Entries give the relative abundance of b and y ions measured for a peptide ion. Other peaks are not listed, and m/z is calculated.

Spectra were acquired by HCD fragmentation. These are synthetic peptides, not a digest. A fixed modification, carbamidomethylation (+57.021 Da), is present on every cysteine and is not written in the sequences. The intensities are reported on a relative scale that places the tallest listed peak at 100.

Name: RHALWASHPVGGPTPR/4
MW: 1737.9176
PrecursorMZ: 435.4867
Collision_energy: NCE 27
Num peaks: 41
147.587 6 b2^2+
175.119 8 y1
183.106 16 b3^2+
235.640 5 y4^2+
239.648 15 b4^2+
272.172 14 y2
294.167 22 b2
320.503 4 b8^3+
332.688 13 b5^2+
352.854 3 b9^3+
365.204 76 b3
368.206 8 b6^2+
373.219 5 y3
385.877 5 b10^3+
390.722 36 y8^2+
404.884 2 b11^3+
411.722 3 b7^2+
421.219 5 y12^3+
423.892 3 b12^3+
459.251 15 y9^2+
470.272 7 y4
478.288 51 b4
480.252 22 b8^2+
502.767 14 y10^2+
527.294 8 y5
538.286 59 y11^2+
578.312 3 b10^2+
584.315 84 y6
606.823 2 b11^2+
631.325 100 y12^2+
635.334 18 b12^2+
664.368 4 b5
683.383 16 y7
687.867 7 y13^2+
723.386 2 y14^2+
735.405 5 b6
780.436 64 y8
822.437 17 b7
959.496 1 b8
1004.527 3 y10
1075.564 1 y11

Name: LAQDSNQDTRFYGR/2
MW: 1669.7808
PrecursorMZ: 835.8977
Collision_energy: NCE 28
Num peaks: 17
175.119 7 y1
185.128 2 b2
232.140 4 y2
313.187 3 b3
395.204 3 y3
428.214 3 b4
542.272 7 y4
622.294 100 y10^2+
679.808 6 y11^2+
743.837 4 y12^2+
757.348 3 b7
779.356 4 y13^2+
799.421 43 y6
872.374 20 b8
914.448 3 y7
1276.592 2 b11
1496.676 5 b13

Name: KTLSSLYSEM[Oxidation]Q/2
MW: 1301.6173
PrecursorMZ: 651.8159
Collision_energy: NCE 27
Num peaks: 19
147.076 100 y1
230.150 5 b2
294.112 68 y2
343.234 10 b3
423.154 8 y3
430.266 8 b4
505.264 4 b9^2+
510.186 23 y4
517.298 7 b5
578.781 9 b10^2+
630.382 28 b6
673.250 20 y5
786.334 4 y6
793.445 45 b7
873.366 2 y7
880.477 16 b8
960.398 3 y8
1009.520 36 b9
1156.555 38 b10

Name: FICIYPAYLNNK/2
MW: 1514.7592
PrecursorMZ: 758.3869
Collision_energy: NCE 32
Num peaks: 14
147.113 3 y1
261.160 26 b2
375.199 20 y3
410.222 6 y7^2+
421.190 57 b3
488.283 16 y4
491.753 3 y8^2+
534.274 5 b4
651.346 19 y5
722.383 9 y6
819.436 100 y7
982.499 61 y8
1095.583 14 y9
1255.618 18 b10

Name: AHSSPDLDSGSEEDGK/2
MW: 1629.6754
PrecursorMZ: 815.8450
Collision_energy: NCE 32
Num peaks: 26
147.113 3 y1
204.134 17 y2
209.103 100 b2
296.135 26 b3
319.161 10 y3
383.167 11 b4
448.204 5 y4
577.246 5 y5
595.247 4 b6
624.765 3 y12^2+
664.278 4 y6
708.331 3 b7
721.300 8 y7
780.326 13 y15^2+
808.332 22 y8
823.358 5 b8
910.390 1 b9
923.359 10 y9
1036.443 13 y10
1151.470 4 y11
1183.486 2 b12
1248.523 43 y12
1312.529 3 b13
1335.555 20 y13
1422.587 41 y14
1427.556 4 b14

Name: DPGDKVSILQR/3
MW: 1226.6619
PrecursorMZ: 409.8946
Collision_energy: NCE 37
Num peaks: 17
175.119 50 y1
208.634 3 y3^2+
213.087 8 b2
270.108 18 b3
303.178 46 y2
385.135 8 b4
416.262 100 y3
422.274 3 y7^2+
508.298 2 y9^2+
513.230 2 b5
529.346 30 y4
612.299 1 b6
616.378 99 y5
699.331 3 b7
715.446 42 y6
843.541 3 y7
1015.589 2 y9

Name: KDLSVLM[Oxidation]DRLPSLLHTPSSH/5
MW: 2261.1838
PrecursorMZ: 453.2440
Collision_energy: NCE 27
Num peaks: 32
156.077 24 y1
214.100 2 y4^2+
243.109 5 y2
244.129 9 b2
264.624 2 y5^2+
328.703 1 b6^2+
330.141 3 y3
333.154 17 y6^2+
357.213 12 b3
358.859 1 b9^3+
359.189 6 y10^3+
389.696 5 y7^2+
402.220 2 b7^2+
427.194 27 y4
444.245 38 b4
446.238 5 y8^2+
448.918 2 y12^3+
487.260 21 y13^3+
489.754 8 y9^2+
528.241 19 y5
536.272 100 y14^3+
537.784 8 b9^2+
538.280 17 y10^2+
543.314 69 b5
573.966 74 y15^3+
594.326 8 b10^2+
594.822 5 y11^2+
606.989 8 y16^3+
636.000 2 y17^3+
656.398 7 b6
665.300 13 y6
778.384 2 y7

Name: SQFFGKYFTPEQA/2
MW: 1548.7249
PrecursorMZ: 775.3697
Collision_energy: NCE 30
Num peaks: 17
216.098 100 b2
218.114 42 y2
347.156 4 y3
363.166 36 b3
444.209 77 y4
510.235 6 b4
545.257 16 y5
567.256 5 b5
695.351 4 b6
858.414 11 b7
983.483 3 y8
1005.483 13 b8
1040.505 11 y9
1106.531 31 b9
1187.573 13 y10
1332.626 9 b11
1334.642 13 y11